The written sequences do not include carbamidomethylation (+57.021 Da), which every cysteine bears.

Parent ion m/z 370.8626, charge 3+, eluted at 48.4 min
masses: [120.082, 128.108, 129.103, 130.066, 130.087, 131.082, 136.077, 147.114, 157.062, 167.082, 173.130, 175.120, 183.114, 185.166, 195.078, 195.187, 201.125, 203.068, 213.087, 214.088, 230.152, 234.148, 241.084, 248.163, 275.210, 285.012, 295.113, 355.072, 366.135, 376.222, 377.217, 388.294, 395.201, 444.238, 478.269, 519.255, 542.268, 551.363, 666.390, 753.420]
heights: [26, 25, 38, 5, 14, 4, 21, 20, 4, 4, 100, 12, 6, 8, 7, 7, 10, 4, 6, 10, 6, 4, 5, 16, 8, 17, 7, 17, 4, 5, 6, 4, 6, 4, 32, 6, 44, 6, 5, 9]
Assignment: EEVSDYLKK
Confidence: 99%
Modifications: none
Chemical formula: C49H79N11O18
Precursor error: +5.0 ppm
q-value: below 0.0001
Precursor neutral mass: 1109.566 Da
Order not shown by the fragments: E1-V3
Annotated peaks: 129.103 y1-H2O; 130.087 y1-NH3; 136.077 immonium Y; 147.114 y1; 241.084 b2-H2O; 275.210 y2; 377.217 y6++; 388.294 y3; 551.363 y4; 666.390 y5; 753.420 y6

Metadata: This one is from Bombyx mori. The peptides result from digestion with trypsin. The mass spectrometer used was Orbitrap Exploris 480, with HCD as the fragmentation method.